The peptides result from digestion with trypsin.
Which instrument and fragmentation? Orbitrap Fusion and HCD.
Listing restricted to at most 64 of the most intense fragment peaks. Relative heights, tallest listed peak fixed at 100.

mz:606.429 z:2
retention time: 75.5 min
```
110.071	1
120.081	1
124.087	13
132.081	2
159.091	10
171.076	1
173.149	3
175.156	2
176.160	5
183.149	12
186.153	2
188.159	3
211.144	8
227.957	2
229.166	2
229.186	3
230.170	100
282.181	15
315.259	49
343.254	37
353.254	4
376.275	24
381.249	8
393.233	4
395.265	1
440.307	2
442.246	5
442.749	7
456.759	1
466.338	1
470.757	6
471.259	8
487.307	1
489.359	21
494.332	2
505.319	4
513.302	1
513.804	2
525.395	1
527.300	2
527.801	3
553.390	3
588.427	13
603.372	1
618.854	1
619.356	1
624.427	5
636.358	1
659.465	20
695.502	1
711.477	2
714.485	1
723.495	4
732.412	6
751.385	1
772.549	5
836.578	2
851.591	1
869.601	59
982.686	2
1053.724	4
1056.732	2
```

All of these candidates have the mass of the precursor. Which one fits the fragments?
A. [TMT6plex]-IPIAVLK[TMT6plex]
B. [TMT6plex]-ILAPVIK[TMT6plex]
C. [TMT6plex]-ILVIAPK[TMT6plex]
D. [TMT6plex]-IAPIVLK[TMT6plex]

A fits best. Count the b and y ions that match: 12 for A, 8 for B, 4 for C and 8 for D.

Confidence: 99%
Interpreted peaks:
- 183.149: int(PI-CO)
- 211.144: int(PI)
- 230.170: intact tag
- 282.181: int(PIA)
- 315.259: a1
- 343.254: b1
- 376.275: y1
- 381.249: int(PIAV)
- 440.307: b2
- 489.359: y2
- 494.332: int(PIAVL)
- 525.395: a3
- 553.390: b3
- 588.427: y3
- 624.427: b4
- 659.465: y4
- 695.502: a5
- 723.495: b5
- 772.549: y5
- 836.578: b6
- 869.601: y6